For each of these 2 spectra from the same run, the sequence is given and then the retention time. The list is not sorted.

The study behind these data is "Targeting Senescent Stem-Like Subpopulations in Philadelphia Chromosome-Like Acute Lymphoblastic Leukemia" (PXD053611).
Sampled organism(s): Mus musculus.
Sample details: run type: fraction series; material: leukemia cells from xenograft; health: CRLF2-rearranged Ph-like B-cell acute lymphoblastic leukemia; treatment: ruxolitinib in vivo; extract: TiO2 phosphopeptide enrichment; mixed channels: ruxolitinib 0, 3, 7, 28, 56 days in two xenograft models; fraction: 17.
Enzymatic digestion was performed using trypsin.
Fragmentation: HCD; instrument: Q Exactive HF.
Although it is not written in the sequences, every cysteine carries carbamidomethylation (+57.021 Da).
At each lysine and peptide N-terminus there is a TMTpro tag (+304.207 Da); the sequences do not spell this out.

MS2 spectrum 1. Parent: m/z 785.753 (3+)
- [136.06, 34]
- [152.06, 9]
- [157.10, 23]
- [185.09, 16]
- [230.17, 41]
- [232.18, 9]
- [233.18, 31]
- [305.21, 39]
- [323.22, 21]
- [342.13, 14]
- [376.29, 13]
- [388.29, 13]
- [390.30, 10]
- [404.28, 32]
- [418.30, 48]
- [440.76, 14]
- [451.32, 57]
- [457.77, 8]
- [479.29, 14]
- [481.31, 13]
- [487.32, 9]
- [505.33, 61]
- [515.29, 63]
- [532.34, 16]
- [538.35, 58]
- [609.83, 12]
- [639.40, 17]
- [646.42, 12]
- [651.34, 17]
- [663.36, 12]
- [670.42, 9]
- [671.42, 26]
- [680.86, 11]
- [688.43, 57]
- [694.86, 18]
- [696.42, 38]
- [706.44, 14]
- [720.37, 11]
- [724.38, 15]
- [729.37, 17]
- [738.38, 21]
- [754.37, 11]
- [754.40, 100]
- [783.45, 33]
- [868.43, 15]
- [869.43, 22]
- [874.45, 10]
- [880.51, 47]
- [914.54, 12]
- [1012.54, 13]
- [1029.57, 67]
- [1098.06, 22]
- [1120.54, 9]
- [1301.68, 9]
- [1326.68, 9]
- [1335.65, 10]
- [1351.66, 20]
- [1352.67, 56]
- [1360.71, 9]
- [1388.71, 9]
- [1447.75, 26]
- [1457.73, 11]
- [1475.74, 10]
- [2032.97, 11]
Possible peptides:
1. VQRPEDASGGSSPSGTSK: 0.99
What each peak is: 157.10 -> internal-SP-CO; 185.09 -> internal-SP; 305.21 -> cleaved tag; 342.13 -> internal-PED; 376.29 -> a1; 404.28 -> b1; 440.76 -> y6++; 451.32 -> y1; 457.77 -> b5++; 515.29 -> b6++; 532.34 -> b2; 538.35 -> y2; 639.40 -> y3; 651.34 -> b10++; 671.42 -> b3-NH3; 694.86 -> b11++; 696.42 -> y4; 729.37 -> b12-H2O++; 738.38 -> b12++; 783.45 -> y5; 880.51 -> y6; 914.54 -> b5; 1012.54 -> b6-NH3; 1029.57 -> b6; 1301.68 -> b10; 1326.68 -> y12; 1360.71 -> a11; 1388.71 -> b11; 1447.75 -> a12; 1457.73 -> b12-H2O; 1475.74 -> b12
tR = 27.2 min

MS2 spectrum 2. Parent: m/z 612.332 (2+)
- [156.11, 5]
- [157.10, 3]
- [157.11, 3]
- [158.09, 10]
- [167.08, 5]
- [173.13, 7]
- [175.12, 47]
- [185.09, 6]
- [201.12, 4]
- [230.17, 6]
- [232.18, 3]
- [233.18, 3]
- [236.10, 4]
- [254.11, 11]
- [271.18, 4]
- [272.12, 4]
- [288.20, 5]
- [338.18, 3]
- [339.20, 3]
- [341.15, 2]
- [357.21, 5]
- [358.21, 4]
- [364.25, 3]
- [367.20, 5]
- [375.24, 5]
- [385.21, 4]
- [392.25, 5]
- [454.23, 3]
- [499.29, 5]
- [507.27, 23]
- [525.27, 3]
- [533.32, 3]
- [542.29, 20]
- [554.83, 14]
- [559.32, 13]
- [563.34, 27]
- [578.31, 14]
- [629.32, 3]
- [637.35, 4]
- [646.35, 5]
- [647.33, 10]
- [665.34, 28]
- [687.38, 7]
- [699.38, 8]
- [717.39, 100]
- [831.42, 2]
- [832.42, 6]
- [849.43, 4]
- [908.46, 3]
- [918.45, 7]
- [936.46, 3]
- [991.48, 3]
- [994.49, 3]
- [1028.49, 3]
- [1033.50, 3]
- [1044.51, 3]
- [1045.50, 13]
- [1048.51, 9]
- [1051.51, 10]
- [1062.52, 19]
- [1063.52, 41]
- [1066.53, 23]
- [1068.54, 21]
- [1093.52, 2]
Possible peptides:
1. SDASPSSIR: 0.99
What each peak is: 157.10 -> internal-SP-CO; 157.11 -> y1-H2O; 158.09 -> y1-NH3; 167.08 -> internal-SP-H2O; 173.13 -> internal-SI-CO; 175.12 -> y1; 185.09 -> internal-SP; 201.12 -> internal-SI; 254.11 -> internal-SPS-H2O; 271.18 -> y2-NH3; 272.12 -> internal-SPS; 288.20 -> y2; 358.21 -> y3-NH3; 364.25 -> a1; 375.24 -> y3; 385.21 -> internal-PSSI; 392.25 -> b1; 507.27 -> b2; 542.29 -> y5-NH3; 559.32 -> y5; 578.31 -> b3; 629.32 -> y6-NH3; 637.35 -> a4; 646.35 -> y6; 647.33 -> b4-H2O; 665.34 -> b4; 699.38 -> y7-H2O; 717.39 -> y7; 831.42 -> b6-H2O; 832.42 -> y8; 849.43 -> b6; 908.46 -> a7; 918.45 -> b7-H2O; 936.46 -> b7
tR = 18.9 min